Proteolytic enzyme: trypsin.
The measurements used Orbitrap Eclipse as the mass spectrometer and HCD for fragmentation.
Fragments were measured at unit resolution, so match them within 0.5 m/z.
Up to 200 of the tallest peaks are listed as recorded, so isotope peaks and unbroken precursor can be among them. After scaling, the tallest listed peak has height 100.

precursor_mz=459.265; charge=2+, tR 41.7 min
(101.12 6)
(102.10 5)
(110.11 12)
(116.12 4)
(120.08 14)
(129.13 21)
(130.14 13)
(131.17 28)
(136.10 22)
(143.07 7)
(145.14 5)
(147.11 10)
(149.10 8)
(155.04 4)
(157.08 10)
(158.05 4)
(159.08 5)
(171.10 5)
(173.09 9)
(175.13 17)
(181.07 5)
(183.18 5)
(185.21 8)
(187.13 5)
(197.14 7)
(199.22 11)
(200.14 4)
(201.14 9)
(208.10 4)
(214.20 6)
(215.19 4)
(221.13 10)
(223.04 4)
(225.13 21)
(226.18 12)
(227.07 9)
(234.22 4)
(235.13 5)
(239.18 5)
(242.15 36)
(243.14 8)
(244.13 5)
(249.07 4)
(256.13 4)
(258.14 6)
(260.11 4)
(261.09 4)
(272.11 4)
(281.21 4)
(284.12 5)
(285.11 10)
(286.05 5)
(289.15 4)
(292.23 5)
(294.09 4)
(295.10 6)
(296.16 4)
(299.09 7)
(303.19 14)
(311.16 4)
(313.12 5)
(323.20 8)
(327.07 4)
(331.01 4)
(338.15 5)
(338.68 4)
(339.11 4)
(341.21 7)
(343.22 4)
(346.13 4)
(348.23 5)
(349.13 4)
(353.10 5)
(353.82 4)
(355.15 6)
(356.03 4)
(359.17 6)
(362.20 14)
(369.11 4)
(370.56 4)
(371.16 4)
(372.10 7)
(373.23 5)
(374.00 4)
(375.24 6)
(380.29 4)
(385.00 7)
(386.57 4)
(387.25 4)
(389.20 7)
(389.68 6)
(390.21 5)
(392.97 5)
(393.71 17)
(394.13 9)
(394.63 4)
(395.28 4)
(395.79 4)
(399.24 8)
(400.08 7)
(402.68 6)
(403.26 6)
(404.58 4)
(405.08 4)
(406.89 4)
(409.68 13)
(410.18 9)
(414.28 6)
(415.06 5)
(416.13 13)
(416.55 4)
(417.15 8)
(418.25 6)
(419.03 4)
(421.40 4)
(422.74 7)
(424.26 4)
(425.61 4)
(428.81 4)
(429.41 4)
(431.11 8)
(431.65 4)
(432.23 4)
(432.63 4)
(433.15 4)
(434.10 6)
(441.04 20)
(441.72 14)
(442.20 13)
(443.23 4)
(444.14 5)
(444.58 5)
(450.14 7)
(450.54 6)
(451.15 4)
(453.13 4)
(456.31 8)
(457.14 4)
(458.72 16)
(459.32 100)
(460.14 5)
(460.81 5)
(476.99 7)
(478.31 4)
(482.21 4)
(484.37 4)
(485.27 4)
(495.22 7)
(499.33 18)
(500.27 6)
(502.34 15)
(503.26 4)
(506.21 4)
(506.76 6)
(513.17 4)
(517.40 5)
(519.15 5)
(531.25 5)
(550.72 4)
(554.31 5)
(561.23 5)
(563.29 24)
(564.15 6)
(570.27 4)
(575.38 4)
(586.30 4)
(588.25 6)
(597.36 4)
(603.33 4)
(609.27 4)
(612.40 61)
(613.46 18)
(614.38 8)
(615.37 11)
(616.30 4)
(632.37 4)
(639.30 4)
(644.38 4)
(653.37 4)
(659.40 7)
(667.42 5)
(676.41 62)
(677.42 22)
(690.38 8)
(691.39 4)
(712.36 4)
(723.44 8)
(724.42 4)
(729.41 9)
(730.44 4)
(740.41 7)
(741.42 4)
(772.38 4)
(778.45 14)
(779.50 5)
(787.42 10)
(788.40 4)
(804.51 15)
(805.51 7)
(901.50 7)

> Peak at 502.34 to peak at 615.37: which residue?
The observed gap, 113.03, agrees with the residue mass of leucine or isoleucine (L/I), 113.08.

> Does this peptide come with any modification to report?
Yes. What should be reported: oxidation on M4.

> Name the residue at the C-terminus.
Arginine, written R.

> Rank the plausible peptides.
LQIM[Oxidation]LQR, almost certain, 99%

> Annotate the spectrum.
| m/z | ion |
|---|---|
| 157.08 | y1-H2O |
| 175.13 | y1 |
| 214.20 | a2 |
| 225.13 | b2-NH3 |
| 242.15 | b2 |
| 303.19 | y2 |
| 338.15 | b3-NH3 |
| 355.15 | b3 |
| 399.24 | y3-NH3 |
| 450.54 | precursor-H2O++ |
| 502.34 | b4 |
| 503.26 | b4 isotope |
| 563.29 | y4 |
| 564.15 | y4 isotope |
| 597.36 | b5-H2O |
| 615.37 | b5 |
| 616.30 | b5 isotope |
| 659.40 | y5-NH3 |
| 676.41 | y5 |
| 677.42 | y5 isotope |
| 787.42 | y6-NH3 |
| 788.40 | y6-NH3 isotope |
| 804.51 | y6 |
| 805.51 | y6 isotope |

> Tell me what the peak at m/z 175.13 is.
The ion y1 gives the peak at m/z 175.13; it corresponds to the last residue (R), charge 1+.

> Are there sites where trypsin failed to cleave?
None were missed.

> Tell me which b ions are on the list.
b2, b3, b4 and b5.

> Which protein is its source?
Phosphofurin acidic cluster sorting protein 1 (PACS1, Q6VY07), residues 190 to 196 (not unique: other genes encoding it, 1).